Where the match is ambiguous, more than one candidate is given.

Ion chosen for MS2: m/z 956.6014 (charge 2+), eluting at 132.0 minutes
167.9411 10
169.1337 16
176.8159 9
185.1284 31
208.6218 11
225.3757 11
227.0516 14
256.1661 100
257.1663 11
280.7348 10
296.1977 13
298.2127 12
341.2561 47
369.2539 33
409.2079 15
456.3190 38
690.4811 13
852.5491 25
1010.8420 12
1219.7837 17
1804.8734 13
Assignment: LAAIIPDPVVAPSIVPVLK [0.90]
Error: +3.9 ppm
Explained intensity: 68%
Backbone bonds with an ion: 5 of 18
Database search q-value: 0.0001
Source protein: Cleavage stimulation factor subunit 3 (CSTF3, Q12996)
Protein's organism: Homo sapiens
Residues the ladder does not order: L1-A2, I5-A11, P12-V15, P16-K19
Marked peaks:
mz,ion
456.3190,y(4)
852.5491,y(8)
185.1284,b(2)
256.1661,b(3)
369.2539,b(4)
341.2561,y(3)-H2O
296.1977,int. PVV
298.2127,int. AII
409.2079,int. PDPV

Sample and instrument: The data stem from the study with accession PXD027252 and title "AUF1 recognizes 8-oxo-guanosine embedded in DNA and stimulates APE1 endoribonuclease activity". Taxon: Homo sapiens. Proteolysis was carried out with trypsin. Instrument = Q Exactive; fragmentation = HCD.